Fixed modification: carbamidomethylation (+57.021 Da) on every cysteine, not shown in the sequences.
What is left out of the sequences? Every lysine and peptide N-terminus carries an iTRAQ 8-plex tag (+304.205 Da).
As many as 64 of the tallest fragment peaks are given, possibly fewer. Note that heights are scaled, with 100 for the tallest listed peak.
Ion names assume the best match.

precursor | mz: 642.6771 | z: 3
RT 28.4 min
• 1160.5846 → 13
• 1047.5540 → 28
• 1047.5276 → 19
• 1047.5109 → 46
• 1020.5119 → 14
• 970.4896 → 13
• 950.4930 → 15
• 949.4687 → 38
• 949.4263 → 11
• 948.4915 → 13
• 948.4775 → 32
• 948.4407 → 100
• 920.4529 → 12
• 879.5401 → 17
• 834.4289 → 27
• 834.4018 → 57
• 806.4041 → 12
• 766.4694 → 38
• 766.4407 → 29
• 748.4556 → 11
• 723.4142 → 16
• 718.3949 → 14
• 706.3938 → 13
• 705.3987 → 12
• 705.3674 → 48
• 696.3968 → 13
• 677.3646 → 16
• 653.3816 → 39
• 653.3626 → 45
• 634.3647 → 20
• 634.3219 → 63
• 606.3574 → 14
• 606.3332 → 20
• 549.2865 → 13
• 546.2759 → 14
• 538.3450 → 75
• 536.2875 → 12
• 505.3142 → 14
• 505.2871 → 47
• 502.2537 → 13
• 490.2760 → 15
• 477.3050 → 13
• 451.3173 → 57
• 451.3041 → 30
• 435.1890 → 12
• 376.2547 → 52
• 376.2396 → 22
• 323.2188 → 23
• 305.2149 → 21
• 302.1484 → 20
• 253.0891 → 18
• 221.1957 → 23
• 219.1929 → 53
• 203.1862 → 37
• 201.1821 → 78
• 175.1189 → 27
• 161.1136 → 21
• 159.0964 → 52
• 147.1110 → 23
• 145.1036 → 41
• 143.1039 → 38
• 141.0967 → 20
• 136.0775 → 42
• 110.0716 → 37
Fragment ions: y1 +K at 451.3173, y2 +S at 538.3450, y3 +D at 653.3816, y4 +L at 766.4694, y5 +I at 879.5401, b1 +A at 376.2547, b2 +E at 505.2871, b3 +E at 634.3219, b4 +A at 705.3674, b5 +E at 834.4018, b6 +N at 948.4407, b7 +V at 1047.5276, b8 +I at 1160.5846, y4-H2O at 748.4556, a2 at 477.3050, a3 at 606.3332, a6 at 920.4529
Candidate sequences:
1. AEEAENVILDSK, near certain, 99%
Elemental formula: C69[13C]14H140N20[15N]2O29; Explained intensity: 37%; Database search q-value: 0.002; Neutral mass: 1925.009 Da

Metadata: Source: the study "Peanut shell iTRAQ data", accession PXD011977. This sample is of Arachis hypogaea origin. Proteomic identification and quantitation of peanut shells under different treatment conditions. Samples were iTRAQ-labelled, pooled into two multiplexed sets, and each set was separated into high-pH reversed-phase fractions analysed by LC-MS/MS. Sample details: run type: fraction series; material: shell; extract: high-pH reversed-phase peptide fraction; itraq channels: mixed treatment conditions. The digest was prepared with trypsin. MS used: TripleTOF 5600.